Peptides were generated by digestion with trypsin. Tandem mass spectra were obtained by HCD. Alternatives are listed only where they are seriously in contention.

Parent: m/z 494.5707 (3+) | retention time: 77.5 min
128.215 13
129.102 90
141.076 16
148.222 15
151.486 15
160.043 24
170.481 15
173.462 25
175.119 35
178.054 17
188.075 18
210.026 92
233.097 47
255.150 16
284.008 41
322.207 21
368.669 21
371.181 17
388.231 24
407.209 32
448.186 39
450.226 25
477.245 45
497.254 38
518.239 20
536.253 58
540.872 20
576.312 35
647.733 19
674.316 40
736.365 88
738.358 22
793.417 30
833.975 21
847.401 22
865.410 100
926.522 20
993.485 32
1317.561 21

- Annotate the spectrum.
  175.119 [y1+], 407.209 [y3+], 536.253 [y4+], 736.365 [y6+], 865.410 [y7+], 497.254 [y8++], 518.239 [y4-H2O+], 847.401 [y7-H2O+], 233.097 [a2+]

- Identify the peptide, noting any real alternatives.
  MEDIKESIETMR
Posterior probability: 0.99

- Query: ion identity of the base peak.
  m/z 865.410 is assigned as y7+, that is, the last 7 residues (ESIETMR), charge 1+.

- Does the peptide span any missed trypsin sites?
  Cleavage did not occur after K5; the total is 1.

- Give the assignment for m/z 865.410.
  At m/z 865.410 the ion is y7+, which denotes the last 7 residues (ESIETMR), charge 1+.